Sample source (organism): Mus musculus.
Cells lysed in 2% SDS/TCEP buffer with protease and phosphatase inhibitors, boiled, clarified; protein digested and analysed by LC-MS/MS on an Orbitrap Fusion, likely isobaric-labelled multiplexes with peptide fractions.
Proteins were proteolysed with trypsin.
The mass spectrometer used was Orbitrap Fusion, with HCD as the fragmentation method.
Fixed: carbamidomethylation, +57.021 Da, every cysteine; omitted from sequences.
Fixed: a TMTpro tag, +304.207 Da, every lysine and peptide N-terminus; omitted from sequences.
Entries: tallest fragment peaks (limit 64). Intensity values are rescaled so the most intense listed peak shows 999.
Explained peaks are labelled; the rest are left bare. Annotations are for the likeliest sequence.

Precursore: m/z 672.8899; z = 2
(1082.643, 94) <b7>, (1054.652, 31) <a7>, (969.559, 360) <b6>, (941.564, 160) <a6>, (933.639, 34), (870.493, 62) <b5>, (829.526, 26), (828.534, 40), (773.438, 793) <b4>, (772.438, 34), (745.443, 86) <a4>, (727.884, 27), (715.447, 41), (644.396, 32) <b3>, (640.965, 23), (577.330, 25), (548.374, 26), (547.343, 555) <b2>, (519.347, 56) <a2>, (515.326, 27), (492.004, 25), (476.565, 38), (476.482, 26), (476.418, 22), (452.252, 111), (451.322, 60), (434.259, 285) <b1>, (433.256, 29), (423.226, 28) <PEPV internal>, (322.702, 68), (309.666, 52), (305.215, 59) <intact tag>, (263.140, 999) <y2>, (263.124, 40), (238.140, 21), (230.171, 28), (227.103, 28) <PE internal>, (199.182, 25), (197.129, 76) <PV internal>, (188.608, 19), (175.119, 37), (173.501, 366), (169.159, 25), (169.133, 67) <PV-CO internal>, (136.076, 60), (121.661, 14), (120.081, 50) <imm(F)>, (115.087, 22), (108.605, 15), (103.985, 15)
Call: ELPEPVIPF
Assignment confidence: 0.99
Modified residues: only the fixed ones; Precursor error: -0.7 ppm; Bonds covered: 7 of 8; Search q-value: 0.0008